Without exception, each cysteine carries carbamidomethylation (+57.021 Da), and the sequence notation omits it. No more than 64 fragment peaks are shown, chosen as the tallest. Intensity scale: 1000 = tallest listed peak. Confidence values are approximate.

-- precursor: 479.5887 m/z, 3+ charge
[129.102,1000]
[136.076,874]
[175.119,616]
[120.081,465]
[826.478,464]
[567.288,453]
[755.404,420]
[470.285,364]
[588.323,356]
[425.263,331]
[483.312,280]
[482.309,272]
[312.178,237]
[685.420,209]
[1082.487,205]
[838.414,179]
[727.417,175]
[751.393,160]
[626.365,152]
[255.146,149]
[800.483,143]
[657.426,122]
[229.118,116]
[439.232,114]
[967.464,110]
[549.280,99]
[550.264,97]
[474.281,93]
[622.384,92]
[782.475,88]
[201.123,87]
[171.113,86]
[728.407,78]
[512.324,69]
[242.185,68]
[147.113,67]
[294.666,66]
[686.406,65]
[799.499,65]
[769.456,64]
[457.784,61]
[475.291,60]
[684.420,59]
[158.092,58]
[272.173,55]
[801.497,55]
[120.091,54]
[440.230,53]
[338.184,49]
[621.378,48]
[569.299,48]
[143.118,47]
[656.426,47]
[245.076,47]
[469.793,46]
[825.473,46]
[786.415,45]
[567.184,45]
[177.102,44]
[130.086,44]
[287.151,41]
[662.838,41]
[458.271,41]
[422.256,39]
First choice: LKLDESYYLHR (confidence 99%)
Elemental formula: C66H101N17O19
Precursor mass error: -1.2 ppm
Bonds covered: 9 of 10
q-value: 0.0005
Measured neutral mass: 1435.744 Da
Residues the ladder does not order: L1-K2
Peak assignments: 136.076 immonium Y | 158.092 y1-NH3 | 175.119 y1 | 242.185 b2 | 294.666 y4 2+ | 312.178 y2 | 425.263 y3 | 588.323 y4 | 751.393 y5 | 838.414 y6 | 967.464 y7 | 1082.487 y8

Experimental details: The digesting enzyme was trypsin. Measured on Q Exactive HF.